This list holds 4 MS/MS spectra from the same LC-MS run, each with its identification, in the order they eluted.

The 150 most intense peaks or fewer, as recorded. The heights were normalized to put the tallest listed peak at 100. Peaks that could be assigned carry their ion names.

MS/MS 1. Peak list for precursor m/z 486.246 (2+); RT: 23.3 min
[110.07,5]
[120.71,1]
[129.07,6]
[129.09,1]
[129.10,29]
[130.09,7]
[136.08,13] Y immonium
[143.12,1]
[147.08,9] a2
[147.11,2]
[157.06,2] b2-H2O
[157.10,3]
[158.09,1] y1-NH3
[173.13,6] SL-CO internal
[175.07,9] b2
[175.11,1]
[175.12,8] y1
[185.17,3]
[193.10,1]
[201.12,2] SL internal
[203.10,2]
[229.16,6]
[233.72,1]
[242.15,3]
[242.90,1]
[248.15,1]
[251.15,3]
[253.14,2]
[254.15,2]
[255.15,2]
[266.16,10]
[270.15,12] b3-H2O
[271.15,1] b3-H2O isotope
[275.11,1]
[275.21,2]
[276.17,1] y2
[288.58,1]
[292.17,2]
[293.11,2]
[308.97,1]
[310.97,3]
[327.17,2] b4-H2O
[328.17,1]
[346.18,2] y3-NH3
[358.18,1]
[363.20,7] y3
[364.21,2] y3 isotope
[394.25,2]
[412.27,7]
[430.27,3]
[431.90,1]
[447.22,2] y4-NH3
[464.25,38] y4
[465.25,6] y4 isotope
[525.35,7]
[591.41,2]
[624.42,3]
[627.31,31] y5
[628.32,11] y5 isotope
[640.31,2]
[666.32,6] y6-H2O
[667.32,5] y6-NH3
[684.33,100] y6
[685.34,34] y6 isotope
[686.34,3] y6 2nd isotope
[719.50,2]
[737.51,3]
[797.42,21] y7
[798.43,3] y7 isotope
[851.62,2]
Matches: {"SSLGYTSTR": "99%"}
PTMs: none
Elemental formula: C40H66N12O16
Cleavages seen: 7 of 8
From protein: GATOR1 complex protein DEPDC5 (DEPDC5, O75140)
Organism: Homo sapiens
Residues whose order the peaks leave open: none

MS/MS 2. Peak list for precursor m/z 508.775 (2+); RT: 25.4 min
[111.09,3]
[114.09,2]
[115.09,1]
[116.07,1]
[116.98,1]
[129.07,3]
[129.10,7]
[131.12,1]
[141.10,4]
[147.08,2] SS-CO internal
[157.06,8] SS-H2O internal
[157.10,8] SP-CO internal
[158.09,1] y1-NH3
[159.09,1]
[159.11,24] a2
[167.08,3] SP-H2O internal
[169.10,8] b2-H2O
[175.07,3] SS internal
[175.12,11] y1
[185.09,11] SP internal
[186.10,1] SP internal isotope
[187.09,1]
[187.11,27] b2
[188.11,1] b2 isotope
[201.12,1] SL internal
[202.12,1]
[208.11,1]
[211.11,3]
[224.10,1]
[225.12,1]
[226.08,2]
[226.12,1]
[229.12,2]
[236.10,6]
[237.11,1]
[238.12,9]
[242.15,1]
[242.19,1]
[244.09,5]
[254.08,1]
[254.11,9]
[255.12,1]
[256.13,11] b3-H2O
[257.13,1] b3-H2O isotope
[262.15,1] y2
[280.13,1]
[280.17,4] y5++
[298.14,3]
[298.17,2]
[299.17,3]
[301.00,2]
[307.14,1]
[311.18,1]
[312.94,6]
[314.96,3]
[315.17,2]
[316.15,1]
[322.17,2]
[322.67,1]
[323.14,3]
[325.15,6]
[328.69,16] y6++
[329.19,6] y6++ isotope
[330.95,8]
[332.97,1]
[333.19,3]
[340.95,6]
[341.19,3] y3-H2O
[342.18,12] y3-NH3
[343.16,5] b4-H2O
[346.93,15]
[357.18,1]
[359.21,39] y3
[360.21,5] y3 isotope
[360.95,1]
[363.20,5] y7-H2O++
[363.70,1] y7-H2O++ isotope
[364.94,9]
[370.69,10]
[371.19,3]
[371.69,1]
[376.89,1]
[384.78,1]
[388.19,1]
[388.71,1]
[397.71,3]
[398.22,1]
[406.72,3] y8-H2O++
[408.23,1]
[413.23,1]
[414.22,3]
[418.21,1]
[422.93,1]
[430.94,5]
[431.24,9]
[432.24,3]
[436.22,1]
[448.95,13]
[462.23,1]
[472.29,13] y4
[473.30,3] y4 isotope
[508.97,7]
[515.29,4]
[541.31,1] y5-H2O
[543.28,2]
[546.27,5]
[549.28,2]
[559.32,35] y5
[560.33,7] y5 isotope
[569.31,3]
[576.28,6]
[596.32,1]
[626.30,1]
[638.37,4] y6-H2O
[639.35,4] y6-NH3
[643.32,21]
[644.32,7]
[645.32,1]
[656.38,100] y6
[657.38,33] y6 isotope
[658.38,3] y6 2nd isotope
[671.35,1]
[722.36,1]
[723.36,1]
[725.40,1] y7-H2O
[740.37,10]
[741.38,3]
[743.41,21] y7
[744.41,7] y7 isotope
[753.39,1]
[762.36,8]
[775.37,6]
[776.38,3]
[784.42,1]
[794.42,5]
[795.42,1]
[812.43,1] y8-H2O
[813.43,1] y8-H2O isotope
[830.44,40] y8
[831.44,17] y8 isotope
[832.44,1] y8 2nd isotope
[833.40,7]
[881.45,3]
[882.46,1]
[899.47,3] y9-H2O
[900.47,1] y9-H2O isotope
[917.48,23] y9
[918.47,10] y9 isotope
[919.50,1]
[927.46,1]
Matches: {"VSSSPSLPSR": "99%"}
PTMs: none
Elemental formula: C42H73N13O16
Cleavages seen: 9 of 9
From protein: GATOR1 complex protein DEPDC5 (DEPDC5, O75140)
Organism: Homo sapiens
Residues whose order the peaks leave open: none

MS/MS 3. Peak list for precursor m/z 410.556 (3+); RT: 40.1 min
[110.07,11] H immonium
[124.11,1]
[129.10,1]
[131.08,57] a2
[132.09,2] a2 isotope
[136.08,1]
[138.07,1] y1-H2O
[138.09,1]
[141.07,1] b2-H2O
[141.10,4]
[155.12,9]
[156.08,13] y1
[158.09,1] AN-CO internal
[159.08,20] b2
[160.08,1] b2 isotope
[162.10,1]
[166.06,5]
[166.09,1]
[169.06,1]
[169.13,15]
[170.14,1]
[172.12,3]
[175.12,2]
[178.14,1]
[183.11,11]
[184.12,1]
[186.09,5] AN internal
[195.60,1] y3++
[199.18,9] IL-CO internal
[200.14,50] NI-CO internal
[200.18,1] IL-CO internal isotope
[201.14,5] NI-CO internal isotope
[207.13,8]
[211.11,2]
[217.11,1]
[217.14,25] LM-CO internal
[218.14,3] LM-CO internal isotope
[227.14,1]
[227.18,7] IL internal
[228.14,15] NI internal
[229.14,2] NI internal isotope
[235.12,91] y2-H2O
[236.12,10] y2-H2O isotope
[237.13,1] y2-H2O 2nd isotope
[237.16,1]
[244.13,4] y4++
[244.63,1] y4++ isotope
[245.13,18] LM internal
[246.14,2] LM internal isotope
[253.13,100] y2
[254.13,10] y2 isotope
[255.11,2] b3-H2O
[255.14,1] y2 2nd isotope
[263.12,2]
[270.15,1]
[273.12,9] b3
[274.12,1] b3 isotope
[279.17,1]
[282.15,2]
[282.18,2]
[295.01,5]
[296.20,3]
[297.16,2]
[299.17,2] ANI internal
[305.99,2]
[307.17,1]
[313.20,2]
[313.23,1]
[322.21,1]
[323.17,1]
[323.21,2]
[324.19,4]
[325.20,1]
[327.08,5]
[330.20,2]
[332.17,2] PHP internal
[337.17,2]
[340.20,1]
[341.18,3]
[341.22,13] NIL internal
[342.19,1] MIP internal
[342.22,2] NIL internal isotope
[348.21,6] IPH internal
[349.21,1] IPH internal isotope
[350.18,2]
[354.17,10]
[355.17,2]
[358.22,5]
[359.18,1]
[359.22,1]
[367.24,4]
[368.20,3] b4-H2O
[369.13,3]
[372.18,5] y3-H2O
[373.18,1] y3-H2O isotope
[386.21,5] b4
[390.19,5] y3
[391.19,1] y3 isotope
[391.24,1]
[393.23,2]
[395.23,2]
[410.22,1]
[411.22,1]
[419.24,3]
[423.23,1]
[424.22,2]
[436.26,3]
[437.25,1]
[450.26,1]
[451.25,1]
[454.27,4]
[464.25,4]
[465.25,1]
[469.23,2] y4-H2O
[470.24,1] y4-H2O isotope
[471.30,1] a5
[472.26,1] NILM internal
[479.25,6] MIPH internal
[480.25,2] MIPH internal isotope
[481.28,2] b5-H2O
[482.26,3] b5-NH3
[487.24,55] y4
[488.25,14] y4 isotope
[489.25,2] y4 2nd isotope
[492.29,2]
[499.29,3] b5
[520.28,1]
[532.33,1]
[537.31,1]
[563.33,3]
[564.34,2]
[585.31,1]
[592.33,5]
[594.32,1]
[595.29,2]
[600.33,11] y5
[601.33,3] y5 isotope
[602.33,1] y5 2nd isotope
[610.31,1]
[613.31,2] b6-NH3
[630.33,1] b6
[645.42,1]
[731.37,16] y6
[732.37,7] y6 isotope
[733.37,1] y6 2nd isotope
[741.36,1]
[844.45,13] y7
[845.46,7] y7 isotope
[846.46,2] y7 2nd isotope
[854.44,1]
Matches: {"SANILMIPHPH": "99%"}
PTMs: none
Elemental formula: C55H88N16O14S
Cleavages seen: 9 of 10
From protein: GATOR1 complex protein DEPDC5 (DEPDC5, O75140)
Organism: Homo sapiens
Residues whose order the peaks leave open: S1-A2

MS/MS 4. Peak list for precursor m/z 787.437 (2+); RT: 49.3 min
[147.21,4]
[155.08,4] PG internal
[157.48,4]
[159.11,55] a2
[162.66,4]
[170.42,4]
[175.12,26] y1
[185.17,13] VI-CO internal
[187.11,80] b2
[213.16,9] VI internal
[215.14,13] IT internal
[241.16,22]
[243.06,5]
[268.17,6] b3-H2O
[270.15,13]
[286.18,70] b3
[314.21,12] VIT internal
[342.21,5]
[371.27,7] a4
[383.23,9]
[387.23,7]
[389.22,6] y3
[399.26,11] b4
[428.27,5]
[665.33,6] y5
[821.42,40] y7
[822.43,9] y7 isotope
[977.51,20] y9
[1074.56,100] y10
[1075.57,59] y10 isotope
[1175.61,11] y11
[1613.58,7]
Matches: {"SVVITPGVGVFEVDR": "99%"}
PTMs: none
Elemental formula: C71H116N18O22
Cleavages seen: 9 of 14
From protein: GATOR1 complex protein DEPDC5 (DEPDC5, O75140)
Organism: Homo sapiens
Residues whose order the peaks leave open: S1-V2, G7-V8, G9-V10, F11-E12, V13-D14

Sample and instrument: Material from Homo sapiens was analysed. Fragmentation was carried out by HCD.